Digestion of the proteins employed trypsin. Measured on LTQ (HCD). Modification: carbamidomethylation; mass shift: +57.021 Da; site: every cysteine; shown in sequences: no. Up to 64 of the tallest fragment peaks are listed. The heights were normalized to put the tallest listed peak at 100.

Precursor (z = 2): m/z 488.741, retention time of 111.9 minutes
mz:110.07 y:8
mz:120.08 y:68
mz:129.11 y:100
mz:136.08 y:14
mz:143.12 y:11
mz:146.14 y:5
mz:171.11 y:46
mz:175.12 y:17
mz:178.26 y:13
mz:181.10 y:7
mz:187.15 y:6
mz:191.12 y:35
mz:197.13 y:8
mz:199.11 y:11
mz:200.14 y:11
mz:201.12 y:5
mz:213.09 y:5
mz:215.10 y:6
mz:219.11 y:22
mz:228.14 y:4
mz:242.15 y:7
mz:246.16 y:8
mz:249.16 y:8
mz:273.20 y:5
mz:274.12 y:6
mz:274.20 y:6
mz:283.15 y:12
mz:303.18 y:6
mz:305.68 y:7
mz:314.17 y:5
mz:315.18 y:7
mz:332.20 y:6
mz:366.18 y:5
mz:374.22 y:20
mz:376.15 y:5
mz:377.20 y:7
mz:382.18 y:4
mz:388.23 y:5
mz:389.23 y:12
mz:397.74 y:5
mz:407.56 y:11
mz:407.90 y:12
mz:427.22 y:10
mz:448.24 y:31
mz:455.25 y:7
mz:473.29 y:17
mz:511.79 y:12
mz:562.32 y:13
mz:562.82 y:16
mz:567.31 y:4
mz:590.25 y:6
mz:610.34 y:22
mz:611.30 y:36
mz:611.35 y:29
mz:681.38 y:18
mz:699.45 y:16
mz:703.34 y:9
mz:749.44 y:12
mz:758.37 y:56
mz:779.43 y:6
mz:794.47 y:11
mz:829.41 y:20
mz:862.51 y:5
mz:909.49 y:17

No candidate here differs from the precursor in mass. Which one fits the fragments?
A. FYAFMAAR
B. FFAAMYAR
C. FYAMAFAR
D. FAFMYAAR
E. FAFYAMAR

FAFYAMAR, candidate E. Matched b and y ion counts: 5 for A, 5 for B, 4 for C, 7 for D and 9 for E.

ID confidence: 0.99
Labelled peaks: 120.08: immonium F; 136.08: immonium Y; 175.12: y1; 191.12: a2; 219.11: b2; 246.16: y2; 274.12: int AMA; 366.18: b3; 377.20: y3; 382.18: int AFY; 448.24: y4; 611.30: y5; 758.37: y6; 829.41: y7
Likely also present: LGAPTLDLAHVAAGR, charge 3, m/z 487.95; its peaks: 171.11: b2; 242.15: b3; 303.18: y3; 374.22: y4; 473.29: y5; 610.34: y6; 681.38: y7; 794.47: y8; 909.49: y9